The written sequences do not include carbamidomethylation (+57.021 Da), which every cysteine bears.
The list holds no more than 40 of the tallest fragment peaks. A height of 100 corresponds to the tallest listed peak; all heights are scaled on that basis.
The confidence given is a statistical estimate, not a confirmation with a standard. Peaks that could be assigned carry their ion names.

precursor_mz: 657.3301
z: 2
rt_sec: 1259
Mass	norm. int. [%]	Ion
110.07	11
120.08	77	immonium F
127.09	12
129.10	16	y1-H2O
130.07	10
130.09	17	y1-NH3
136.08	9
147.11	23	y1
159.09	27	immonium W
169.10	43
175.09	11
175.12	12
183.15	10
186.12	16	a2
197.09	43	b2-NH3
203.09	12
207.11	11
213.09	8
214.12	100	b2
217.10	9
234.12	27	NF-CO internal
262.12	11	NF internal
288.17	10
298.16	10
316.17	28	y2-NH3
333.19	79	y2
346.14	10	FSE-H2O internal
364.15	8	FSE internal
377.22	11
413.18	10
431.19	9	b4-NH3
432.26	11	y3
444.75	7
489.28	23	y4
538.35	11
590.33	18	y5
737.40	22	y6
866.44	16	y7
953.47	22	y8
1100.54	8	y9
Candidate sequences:
  VNFSEFTGVWK, probability 99%
Precursor mass error: +0.3 ppm; Explained intensity: 74%; Bonds covered: 9 of 10; Protein match: Programmed cell death protein 6 (PDCD6, O75340); Protein's organism: Homo sapiens; Cleavage: one end was not made by the enzyme; Residues whose order the peaks leave open: V1-N2

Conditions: Proteins were proteolysed with trypsin. Which instrument and fragmentation? Q Exactive and HCD.